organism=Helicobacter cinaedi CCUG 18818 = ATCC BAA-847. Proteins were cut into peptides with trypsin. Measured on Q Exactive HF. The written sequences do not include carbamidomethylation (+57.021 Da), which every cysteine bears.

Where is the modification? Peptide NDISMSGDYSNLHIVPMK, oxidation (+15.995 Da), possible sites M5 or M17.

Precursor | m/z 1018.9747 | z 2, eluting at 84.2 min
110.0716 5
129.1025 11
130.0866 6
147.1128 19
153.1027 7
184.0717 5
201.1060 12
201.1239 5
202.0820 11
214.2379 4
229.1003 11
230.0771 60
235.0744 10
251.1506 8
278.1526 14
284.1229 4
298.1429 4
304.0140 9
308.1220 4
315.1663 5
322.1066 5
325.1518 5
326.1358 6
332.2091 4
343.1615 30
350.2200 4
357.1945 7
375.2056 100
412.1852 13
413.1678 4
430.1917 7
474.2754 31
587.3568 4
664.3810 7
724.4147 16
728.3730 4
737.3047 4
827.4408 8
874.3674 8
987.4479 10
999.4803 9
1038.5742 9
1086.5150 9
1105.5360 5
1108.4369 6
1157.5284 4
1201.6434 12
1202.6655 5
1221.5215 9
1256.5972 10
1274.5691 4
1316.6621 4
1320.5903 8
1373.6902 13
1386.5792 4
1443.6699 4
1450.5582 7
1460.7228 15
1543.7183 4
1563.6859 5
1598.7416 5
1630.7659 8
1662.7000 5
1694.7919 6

The answer is M5, corresponding to NDISM(+15.99)SGDYSNLHIVPMK. A modification at M5 accounts for y3 at 375.2056, y4 at 474.2754 and y6 at 724.4147, whereas one at M17 does not.

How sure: confident, 99%
Peak identities:
| m/z | ion |
|---|---|
| 375.2056 | y3 |
| 230.0771 | b2 |
| 474.2754 | y4 |
| 343.1615 | b3 |
| 147.1128 | y1 |
| 724.4147 | y6 |
| 1460.7228 | y13 |
| 278.1526 | y2 |
| 1373.6902 | y12 |
| 412.1852 | b4-H2O |
| 1201.6434 | y10 |
| 201.1060 | int. PM-CO |
| 129.1025 | y1-H2O |
| 229.1003 | int. PM |
| 202.0820 | a2 |
| 235.0744 | int. SM(+15.99) |
| 1038.5742 | y9 |
| 251.1506 | int. LH |
| 430.1917 | b4 |
| 357.1945 | y3-H2O |
| 1694.7919 | y15 |
| 326.1358 | b3-NH3 |
| 130.0866 | y1-NH3 |
| 110.0716 | immonium H |
| 325.1518 | b3-H2O |
| 201.1239 | int. IS |
| 1598.7416 | b15-CH4SO |
| 1563.6859 | b14 |
| 322.1066 | int. SM(+15.99)S |
| 315.1663 | a3 |
| 587.3568 | y5 |
| 350.2200 | int. HIV |
| 413.1678 | b4-NH3 |
| 1316.6621 | y11 |